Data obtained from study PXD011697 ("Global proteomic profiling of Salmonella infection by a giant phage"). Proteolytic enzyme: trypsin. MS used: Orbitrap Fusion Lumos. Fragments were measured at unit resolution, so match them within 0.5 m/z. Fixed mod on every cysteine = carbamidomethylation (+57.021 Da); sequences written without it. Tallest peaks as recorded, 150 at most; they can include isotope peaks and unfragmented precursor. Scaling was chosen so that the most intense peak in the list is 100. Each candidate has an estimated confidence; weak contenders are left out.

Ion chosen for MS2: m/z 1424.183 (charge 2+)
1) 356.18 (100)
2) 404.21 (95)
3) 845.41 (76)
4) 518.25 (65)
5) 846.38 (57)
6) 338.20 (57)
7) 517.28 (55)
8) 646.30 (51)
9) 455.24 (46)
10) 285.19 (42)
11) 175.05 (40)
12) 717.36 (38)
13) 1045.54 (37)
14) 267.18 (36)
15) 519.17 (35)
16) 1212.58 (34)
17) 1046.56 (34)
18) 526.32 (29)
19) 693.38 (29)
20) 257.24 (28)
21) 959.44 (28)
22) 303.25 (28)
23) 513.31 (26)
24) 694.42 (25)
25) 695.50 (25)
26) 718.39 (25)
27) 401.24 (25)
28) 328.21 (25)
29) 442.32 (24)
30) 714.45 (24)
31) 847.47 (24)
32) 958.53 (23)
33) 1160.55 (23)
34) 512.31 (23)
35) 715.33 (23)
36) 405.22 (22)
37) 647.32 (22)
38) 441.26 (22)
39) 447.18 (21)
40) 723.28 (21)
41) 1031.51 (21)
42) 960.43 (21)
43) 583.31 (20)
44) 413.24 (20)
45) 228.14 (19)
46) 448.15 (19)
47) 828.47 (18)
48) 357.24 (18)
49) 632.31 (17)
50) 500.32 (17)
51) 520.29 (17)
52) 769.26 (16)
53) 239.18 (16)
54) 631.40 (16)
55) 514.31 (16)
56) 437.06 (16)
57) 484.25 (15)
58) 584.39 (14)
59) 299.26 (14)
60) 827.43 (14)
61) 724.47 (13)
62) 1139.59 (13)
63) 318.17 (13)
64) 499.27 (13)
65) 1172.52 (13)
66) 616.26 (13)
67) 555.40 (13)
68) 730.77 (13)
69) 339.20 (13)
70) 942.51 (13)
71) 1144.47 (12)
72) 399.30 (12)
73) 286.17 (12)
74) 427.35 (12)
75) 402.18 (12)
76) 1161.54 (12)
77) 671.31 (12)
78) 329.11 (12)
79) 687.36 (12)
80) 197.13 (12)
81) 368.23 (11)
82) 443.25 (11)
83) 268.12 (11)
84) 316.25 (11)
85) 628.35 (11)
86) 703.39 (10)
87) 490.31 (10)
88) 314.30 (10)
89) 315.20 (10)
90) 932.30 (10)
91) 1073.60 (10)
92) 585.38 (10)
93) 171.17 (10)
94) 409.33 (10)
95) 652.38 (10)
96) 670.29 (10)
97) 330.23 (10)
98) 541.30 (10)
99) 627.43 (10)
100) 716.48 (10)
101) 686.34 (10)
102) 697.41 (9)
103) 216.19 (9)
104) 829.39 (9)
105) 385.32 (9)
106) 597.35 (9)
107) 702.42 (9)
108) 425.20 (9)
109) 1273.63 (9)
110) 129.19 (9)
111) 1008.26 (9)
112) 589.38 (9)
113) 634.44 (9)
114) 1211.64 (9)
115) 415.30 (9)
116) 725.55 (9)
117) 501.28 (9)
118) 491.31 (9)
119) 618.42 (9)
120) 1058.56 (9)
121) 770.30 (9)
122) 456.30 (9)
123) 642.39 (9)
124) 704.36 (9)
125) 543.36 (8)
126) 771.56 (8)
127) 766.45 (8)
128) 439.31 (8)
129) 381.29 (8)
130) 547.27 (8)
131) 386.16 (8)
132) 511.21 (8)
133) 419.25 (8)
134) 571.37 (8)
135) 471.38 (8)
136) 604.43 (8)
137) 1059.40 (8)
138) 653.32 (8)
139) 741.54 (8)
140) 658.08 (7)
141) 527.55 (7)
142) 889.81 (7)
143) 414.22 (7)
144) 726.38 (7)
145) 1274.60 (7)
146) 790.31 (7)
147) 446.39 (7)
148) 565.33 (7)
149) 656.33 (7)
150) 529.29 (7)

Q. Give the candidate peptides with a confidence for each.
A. [Acetyl]-ELAVQSANSTNSQSDLDSIQAEITQR
Confidence: confident

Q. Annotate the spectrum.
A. 175.05 y1+; 267.18 b2-H2O+; 285.19 b2+ or y2-H2O+; 303.25 y2+; 328.21 a3+; 338.20 b3-H2O+; 356.18 b3+; 357.24 b3+ 13C; 404.21 y3+; 405.22 y3+ 13C; 455.24 b4+; 456.30 b4+ 13C; 499.27 y4-H2O+; 517.28 y4+; 565.33 b5-H2O+; 583.31 b5+; 628.35 y5-H2O+; 646.30 y5+; 647.32 y5+ 13C; 652.38 b6-H2O+; 670.29 b6+; 717.36 y6+; 723.28 b7-H2O+; 741.54 b7+; 827.43 a8+ or y7-H2O+; 845.41 y7+; 942.51 b9+; 958.53 y8+; 1045.54 y9+; 1139.59 b11-H2O+; 1160.55 y10+; 1161.54 y10+ 13C; 1273.63 y11+; 1274.60 y11+ 13C

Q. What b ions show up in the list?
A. b3, b4, b5, b6, b7 and b9.

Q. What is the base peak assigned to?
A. The signal at m/z 356.18 is annotated b3+: the first 3 residues (ELA), charge 1+.

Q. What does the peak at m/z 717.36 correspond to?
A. m/z 717.36 represents y6+, namely the last 6 residues (AEITQR), charge 1+.